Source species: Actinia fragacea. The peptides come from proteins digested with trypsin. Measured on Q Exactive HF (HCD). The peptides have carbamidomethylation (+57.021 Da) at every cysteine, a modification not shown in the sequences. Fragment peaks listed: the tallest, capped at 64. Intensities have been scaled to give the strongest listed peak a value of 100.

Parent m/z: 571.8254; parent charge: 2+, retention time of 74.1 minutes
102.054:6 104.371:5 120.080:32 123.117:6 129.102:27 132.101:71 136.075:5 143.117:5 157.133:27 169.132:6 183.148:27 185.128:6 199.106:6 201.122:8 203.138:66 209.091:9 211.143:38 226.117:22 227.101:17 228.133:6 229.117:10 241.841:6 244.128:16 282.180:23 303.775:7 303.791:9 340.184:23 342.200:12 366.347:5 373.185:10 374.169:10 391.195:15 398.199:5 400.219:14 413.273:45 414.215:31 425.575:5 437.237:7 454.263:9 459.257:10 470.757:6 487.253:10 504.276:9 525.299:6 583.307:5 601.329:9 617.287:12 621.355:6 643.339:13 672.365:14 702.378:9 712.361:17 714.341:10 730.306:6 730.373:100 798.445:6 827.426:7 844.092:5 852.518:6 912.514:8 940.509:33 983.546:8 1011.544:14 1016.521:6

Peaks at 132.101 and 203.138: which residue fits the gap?
The peaks are 71.037 apart, matching alanine (A) with residue mass 71.037.

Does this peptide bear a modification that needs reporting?
No, none to report.

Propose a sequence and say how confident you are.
{"DKFPELPLAI": 0.99}

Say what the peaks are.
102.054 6 E immonium
104.371 5 none
120.080 32 F immonium
123.117 6 none
129.102 27 none
132.101 71 y1
136.075 5 none
143.117 5 none
157.133 27 none
169.132 6 none
183.148 27 internal-LP-28
185.128 6 y2-18
199.106 6 none
201.122 8 none
203.138 66 y2
209.091 9 none
211.143 38 internal-LP
226.117 22 b2-18
227.101 17 b2-17
228.133 6 none
229.117 10 none
241.841 6 none
244.128 16 b2
282.180 23 internal-PLA
303.775 7 none
303.791 9 none
340.184 23 internal-PEL
342.200 12 none
366.347 5 none
373.185 10 b3-18
374.169 10 b3-17
391.195 15 b3
398.199 5 none
400.219 14 none
413.273 45 y4
414.215 31 b7(2+)
425.575 5 none
437.237 7 internal-PELP
454.263 9 none
459.257 10 none
470.757 6 b8(2+)
487.253 10 internal-FPEL
504.276 9 none
525.299 6 none
583.307 5 none
601.329 9 none
617.287 12 b5
621.355 6 internal-PELPLA
643.339 13 none
672.365 14 none
702.378 9 a6
712.361 17 b6-18
714.341 10 none
730.306 6 none
730.373 100 b6
798.445 6 none
827.426 7 b7
844.092 5 none
852.518 6 none
912.514 8 a8
940.509 33 b8
983.546 8 a9
1011.544 14 b9
1016.521 6 none

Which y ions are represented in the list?
y1, y2 and y4.

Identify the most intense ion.
The signal at m/z 730.373 corresponds to b6, namely the first 6 residues (DKFPEL), charge 1+.